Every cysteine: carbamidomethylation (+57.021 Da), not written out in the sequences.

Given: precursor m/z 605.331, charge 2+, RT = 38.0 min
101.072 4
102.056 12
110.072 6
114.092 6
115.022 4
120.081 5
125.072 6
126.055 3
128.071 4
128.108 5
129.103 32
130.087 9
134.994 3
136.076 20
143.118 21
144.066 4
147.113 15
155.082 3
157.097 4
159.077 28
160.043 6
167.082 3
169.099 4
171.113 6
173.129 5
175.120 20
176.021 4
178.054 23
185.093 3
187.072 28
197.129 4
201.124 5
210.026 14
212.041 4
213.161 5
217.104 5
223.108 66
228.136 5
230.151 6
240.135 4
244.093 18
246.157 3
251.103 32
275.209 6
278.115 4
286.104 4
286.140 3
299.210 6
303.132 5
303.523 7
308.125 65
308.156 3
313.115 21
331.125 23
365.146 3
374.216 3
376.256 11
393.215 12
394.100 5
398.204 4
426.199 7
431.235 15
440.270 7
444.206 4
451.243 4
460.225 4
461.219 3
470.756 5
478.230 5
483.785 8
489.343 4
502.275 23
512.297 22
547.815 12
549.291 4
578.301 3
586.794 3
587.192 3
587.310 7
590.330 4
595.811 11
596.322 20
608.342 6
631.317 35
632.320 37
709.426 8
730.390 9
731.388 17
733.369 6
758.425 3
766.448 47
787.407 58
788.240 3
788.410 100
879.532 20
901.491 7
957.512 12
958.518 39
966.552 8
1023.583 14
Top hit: DAGSLGGYITKK
Confidence: 99%
Share of listed intensity explained: 31%
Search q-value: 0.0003
Measured neutral mass: 1208.647 Da
Order not fixed by the main ion series: G7-Y8
Fragment matches: 147.113 (y1+), 275.209 (y2+), 376.256 (y3+), 489.343 (y4+), 709.426 (y6+), 766.448 (y7+), 879.532 (y8+), 440.270 (y8++), 483.785 (y9++), 1023.583 (y10+), 512.297 (y10++), 547.815 (y11++), 187.072 (b2+), 244.093 (b3+), 331.125 (b4+), 444.206 (b5+), 129.103 (y1-H2O+), 130.087 (y1-NH3+), 313.115 (b4-H2O+), 426.199 (b5-H2O+), 159.077 (a2+), 303.132 (a4+), 596.322 (prec-H2O++), 228.136 (internal LGG), 278.115 (internal GGY), 136.076 (Imm-Y)

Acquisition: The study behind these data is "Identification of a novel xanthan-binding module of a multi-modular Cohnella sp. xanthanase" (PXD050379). Sample from Cohnella sp. The sample: strain: 56 VKM B-36720; genome: JAZDQE000000000; material: culture supernatant (secretome); extract: in-gel tryptic digest. Digestion protease: trypsin. The measurements used Q Exactive HF as the mass spectrometer and HCD for fragmentation.